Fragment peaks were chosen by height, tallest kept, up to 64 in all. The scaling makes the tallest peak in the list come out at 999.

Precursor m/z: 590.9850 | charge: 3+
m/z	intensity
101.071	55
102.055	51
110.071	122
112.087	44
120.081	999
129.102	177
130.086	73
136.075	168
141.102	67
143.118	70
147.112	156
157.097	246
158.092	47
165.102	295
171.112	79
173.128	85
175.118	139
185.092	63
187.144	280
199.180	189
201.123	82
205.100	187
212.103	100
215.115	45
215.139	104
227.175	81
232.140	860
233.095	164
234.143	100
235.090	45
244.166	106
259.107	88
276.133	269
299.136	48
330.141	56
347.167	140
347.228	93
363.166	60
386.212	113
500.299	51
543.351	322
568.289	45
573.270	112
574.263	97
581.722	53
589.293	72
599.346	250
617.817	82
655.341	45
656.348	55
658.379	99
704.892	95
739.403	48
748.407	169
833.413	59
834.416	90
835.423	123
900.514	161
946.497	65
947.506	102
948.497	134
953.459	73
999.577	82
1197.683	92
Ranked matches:
* FQSPNPTVK(gg)DPVSIK - confident
PTMs: a diglycine remnant of ubiquitin on K9; Precursor error: +1.1 ppm; Cleavages seen: 9 of 14; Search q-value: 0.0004; Order not shown by the fragments: F1-Q2, P4-N5, P6-T7, P11-V12, S13-I14
Explained peaks: 101.071 imm. Q, 120.081 imm. F, 129.102 y1-H2O, 130.086 y1-NH3, 147.112 y1, 215.139 y4-NH3²⁺, 259.107 b2-NH3, 276.133 b2, 299.136 SPN internal, 347.228 y3, 363.166 b3, 500.299 y8²⁺, 543.351 y5, 574.263 b5, 599.346 y10²⁺, 655.341 PTVK(gg)D internal, 658.379 y6, 704.892 y12²⁺, 739.403 y13-H2O²⁺, 748.407 y13²⁺, 900.514 y7, 999.577 y8, 1197.683 y10

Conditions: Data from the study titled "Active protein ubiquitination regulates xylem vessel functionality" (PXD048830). Taxon: Arabidopsis thaliana. Conditions of this sample: material: seedling; treatment: dexamethasone (DEX); dose: 10 uM; time: 6 h; medium: Murashige and Skoog medium; extract: ubiquitin remnant (K-ε-GG) peptide immunoprecipitation. Peptides were generated by digestion with trypsin. These are HCD spectra acquired on Q Exactive Plus.